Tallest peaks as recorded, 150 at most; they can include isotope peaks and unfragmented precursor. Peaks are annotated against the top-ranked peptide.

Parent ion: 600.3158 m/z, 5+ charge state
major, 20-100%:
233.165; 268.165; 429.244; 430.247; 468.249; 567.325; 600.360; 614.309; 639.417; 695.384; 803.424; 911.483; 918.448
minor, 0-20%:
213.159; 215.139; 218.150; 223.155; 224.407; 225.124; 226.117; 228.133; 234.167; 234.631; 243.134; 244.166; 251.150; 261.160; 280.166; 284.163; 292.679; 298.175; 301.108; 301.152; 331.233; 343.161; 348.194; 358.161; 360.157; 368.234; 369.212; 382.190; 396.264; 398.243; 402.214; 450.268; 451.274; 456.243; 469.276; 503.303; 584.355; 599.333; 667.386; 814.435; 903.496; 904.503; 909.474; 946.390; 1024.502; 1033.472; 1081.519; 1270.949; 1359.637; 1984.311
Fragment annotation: 218.150 y2 +AK, 331.233 y3 +I, 803.424 y7, 402.214 y7^2, 918.448 y8 +D, 1033.472 y9 +D, 261.160 b2 +FL, 233.165 a2, 280.166 int LPS-18, 298.175 int LPS, 343.161 int DVQ, 358.161 int LED, 369.212 int PSIA, 382.190 int MHI, 567.325 int PRVDV, 695.384 int PRVDVQ, 234.167 a2+i
First choice: FLPSIAGKLEDPRVDVQVDDGFMHIAK
Reliability: 60%
Alternatives: none found
Measured neutral mass: 2996.543 Da

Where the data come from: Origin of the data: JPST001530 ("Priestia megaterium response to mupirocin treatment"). Source organism: Priestia megaterium NBRC 15308 = ATCC 14581. Recorded for this sample: strain: NBRC 15308 (ATCC 14581). The protease used was trypsin. Instrument | Q Exactive.